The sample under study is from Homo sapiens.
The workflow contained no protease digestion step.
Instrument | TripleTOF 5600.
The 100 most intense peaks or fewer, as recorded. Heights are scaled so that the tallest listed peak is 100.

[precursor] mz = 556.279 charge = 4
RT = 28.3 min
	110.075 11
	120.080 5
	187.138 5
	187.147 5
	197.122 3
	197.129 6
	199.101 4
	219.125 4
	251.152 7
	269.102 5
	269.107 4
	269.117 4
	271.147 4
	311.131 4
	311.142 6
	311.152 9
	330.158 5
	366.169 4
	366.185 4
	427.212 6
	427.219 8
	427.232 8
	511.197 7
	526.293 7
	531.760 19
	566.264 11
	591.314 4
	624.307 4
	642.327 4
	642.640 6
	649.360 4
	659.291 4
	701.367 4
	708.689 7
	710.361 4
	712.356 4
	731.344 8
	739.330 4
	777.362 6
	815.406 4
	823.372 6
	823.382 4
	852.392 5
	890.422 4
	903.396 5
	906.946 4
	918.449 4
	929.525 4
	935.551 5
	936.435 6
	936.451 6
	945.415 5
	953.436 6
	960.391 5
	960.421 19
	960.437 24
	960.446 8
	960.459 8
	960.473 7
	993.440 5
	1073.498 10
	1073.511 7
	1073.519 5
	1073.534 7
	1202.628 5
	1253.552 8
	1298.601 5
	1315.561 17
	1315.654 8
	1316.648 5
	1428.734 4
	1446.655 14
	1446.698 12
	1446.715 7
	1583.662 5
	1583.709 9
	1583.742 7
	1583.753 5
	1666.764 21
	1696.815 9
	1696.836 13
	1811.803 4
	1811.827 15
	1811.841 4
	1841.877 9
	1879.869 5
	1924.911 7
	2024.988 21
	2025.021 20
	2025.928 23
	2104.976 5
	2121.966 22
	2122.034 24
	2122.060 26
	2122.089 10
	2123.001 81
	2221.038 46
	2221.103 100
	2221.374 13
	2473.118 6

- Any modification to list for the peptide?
  No, there is none to report.

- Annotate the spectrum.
  120.080 immonium F, 197.129 b2, 427.219 internal-PTID, 526.293 b5, 566.264 y13+++, 739.330 y5-NH3, 903.396 y6, 960.437 y7, 1073.519 y8, 1298.601 y10-NH3, 1446.655 y11, 1583.709 y12, 1696.815 y13, 1811.827 y14, 1924.911 y15, 2025.928 y16, 2104.976 y17-H2O, 2123.001 y17

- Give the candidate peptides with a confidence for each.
  - VPTIDIHMNQIGFEREWH [very high]

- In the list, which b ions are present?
  b2 and b5.

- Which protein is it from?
  Procollagen-lysine,2-oxoglutarate 5-dioxygenase 1 (PLOD1, Q02809), residues 596 to 613.